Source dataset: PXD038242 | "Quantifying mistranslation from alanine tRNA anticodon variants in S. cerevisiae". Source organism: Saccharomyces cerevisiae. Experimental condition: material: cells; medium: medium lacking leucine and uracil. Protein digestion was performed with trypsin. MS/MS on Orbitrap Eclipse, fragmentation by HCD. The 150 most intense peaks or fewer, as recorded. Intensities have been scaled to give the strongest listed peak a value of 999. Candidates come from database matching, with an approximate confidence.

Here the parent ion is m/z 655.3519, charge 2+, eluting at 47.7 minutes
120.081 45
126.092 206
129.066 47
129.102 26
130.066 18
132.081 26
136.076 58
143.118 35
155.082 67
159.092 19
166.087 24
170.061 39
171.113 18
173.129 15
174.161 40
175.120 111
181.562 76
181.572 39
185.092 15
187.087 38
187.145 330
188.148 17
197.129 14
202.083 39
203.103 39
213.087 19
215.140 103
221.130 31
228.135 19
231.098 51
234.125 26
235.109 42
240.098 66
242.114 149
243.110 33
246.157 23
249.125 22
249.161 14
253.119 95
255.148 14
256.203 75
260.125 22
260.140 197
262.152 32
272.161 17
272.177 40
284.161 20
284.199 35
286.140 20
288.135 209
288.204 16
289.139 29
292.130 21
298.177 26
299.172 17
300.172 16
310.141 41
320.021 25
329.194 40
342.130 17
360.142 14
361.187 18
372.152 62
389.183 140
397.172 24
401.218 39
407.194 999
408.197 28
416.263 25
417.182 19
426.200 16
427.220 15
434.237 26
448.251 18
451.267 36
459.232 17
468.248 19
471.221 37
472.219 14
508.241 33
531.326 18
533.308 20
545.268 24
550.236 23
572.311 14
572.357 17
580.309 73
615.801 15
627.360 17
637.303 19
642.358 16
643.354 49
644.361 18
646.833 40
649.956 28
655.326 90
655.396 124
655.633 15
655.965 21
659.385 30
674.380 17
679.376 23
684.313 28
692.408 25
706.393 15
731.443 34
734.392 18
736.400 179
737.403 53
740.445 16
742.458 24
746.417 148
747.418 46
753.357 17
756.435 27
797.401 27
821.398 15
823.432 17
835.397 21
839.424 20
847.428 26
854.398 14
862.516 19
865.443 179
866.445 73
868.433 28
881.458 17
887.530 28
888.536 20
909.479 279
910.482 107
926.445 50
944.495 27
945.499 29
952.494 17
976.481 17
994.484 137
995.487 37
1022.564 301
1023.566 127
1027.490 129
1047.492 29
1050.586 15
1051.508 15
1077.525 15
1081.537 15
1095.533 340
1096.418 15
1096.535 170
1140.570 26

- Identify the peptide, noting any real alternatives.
  TWLYSQK[+42.0106]VSR
Posterior probability: 0.99
Close rivals: none close

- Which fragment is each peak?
  1022.564 y(8)
909.479 y(7)
288.135 b(2)
126.092 imm K(ac)-NH3
260.140 a(2)
746.417 y(6)
1023.566 y(8) iso1
175.120 y(1)
910.482 y(7) iso1
136.076 imm Y
747.418 y(6) iso1
646.833 p-NH3^2
401.218 b(3)
143.118 imm K(ac)
262.152 y(2)
659.385 y(5)
289.139 b(2) iso1
159.092 imm W
531.326 y(4)
642.358 y(5)-NH3

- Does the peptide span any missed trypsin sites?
  Missed cleavages: none.